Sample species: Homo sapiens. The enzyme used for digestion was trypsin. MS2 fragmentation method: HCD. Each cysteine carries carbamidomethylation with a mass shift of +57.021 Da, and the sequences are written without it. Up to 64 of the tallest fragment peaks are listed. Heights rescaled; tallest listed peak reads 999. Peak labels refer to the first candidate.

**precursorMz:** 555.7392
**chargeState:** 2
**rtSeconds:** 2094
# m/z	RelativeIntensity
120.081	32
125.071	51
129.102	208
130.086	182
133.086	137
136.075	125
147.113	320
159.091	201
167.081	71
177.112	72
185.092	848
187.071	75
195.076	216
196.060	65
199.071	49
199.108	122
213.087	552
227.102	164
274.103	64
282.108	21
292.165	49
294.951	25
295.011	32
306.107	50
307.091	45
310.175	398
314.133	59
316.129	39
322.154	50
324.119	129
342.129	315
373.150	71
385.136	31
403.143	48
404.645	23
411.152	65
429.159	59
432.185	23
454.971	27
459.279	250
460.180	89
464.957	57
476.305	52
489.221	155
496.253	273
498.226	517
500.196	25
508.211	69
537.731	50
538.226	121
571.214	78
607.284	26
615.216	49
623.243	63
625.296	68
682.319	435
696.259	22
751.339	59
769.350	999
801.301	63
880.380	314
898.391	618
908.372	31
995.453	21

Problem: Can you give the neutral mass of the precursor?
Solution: Multiplying (m/z − 1.00728) by 2 gives a neutral mass of 1109.464 Da.

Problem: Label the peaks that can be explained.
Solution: 129.102 = y1-H2O; 130.086 = y1-NH3; 136.075 = Y immonium; 147.113 = y1; 159.091 = W immonium; 185.092 = a2; 187.071 = internal GE; 195.076 = b2-H2O; 199.108 = internal PQ[Deamidated]-CO; 213.087 = b2; 227.102 = internal PQ[Deamidated]; 274.103 = internal Q[Deamidated]SG; 292.165 = y2-H2O; 310.175 = y2; 314.133 = a3; 316.129 = internal EW; 324.119 = b3-H2O; 342.129 = b3; 373.150 = internal GEW; 403.143 = internal Q[Deamidated]SGE; 411.152 = b4-H2O; 429.159 = b4; 460.180 = internal SGEW; 489.221 = y8-H2O²⁺; 496.253 = y3; 498.226 = y8²⁺; 500.196 = internal PQ[Deamidated]SGE; 607.284 = y4-H2O; 625.296 = y4; 682.319 = y5; 751.339 = y6-H2O; 769.350 = y6; 801.301 = b7; 880.380 = y7-H2O; 898.391 = y7; 995.453 = y8

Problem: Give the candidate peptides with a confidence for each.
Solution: DPQ[Deamidated]SGEWYK [confident]

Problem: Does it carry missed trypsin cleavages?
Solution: None.

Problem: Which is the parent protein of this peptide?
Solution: Ubiquitin carboxyl-terminal hydrolase 48 (USP48, Q86UV5), residues 360 to 368.

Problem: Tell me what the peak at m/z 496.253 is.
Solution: The ion y3 gives the peak at m/z 496.253; it corresponds to the last 3 residues (WYK), charge 1+.